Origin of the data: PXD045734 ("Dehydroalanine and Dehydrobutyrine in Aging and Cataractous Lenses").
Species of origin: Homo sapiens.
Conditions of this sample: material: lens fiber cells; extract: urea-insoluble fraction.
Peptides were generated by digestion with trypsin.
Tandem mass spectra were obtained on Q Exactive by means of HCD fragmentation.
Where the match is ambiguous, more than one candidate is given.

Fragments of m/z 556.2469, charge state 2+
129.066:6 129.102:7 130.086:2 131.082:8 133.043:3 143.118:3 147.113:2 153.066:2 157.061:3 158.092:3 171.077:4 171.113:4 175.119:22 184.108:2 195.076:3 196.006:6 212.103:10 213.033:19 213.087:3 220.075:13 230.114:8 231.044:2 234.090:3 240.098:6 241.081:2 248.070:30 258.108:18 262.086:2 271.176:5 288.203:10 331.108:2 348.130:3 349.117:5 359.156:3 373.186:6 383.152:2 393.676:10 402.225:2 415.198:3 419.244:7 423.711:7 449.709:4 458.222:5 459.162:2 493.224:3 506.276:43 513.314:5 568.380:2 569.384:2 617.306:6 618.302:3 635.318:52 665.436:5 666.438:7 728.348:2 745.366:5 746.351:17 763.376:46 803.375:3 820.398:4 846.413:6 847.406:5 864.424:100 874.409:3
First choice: SC[+57.0215]TQESMLR (high, 99%)
Modifications: carbamidomethylation on C2 | Molecular formula: C42H74N14O17S2 | Precursor error: -0.5 ppm | Explained intensity: 74% | Cleavages seen: 7 of 8 | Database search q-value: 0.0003 | Residues whose order the peaks leave open: S1-C2
Ion assignments:
175.119 y1 +R
288.203 y2 +L
419.244 y3 +M
506.276 y4 +S
635.318 y5 +E
763.376 y6 +Q
864.424 y7 +T
248.070 b2 +SC[+57.0215]
349.117 b3 +T
158.092 y1-NH3
271.176 y2-NH3
617.306 y5-H2O
745.366 y6-H2O
746.351 y6-NH3
373.186 y6-H2O²⁺
846.413 y7-H2O
423.711 y7-H2O²⁺
331.108 b3-H2O
459.162 b4-H2O
220.075 a2
212.103 int(TQ-H2O)
230.114 int(TQ)
234.090 int(C[+57.0215]T-CO)
240.098 int(QE-H2O)
258.108 int(QE)
262.086 int(C[+57.0215]T)
359.156 int(TQE)
133.043 imm C(cam)